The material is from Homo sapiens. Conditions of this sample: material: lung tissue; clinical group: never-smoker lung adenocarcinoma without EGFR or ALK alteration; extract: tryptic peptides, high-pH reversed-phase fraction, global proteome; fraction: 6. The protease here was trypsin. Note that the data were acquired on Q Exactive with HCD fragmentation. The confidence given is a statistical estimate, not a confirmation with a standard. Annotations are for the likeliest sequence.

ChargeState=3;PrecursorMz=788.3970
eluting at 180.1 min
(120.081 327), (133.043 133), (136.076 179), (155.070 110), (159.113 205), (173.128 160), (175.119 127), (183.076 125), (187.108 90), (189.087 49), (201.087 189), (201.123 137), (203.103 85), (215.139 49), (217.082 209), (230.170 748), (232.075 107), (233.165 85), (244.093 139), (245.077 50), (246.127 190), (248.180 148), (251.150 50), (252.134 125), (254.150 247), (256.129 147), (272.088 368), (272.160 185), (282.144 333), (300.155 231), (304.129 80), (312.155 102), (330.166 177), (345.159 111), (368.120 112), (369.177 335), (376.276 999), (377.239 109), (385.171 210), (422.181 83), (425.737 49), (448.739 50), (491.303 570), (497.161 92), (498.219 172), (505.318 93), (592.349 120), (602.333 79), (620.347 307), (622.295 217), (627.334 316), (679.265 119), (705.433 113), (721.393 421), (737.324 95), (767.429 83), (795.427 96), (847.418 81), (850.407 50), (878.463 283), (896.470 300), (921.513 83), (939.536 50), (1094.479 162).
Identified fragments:
175.12  y1 +R
422.18  y3 +C[Carbamidomethyl]S
622.30  y5 +SI
737.32  y6 +D
850.41  y7 +I
1094.48  y9 +DE
377.24  b1 +[TMT6plex]-F
627.33  b3 +YS
795.43  b5 +PA
896.47  b6 +T
878.46  b6-H2O
767.43  a5
256.13  internal SPA
120.08  immonium F
133.04  immonium C(cam)
136.08  immonium Y
230.17  tag ion
Likeliest peptide: [TMT6plex]-FYSPATIFIDEIDSIC[Carbamidomethyl]SR
Estimated confidence: almost certain
Calculated monoisotopic mass: 2362.1718 Da; Bond coverage: 10 of 17; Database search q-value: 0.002; Order not shown by the fragments: Y2-S3, P4-A5, I7-I9, D10-E11, S14-I15, C16-S17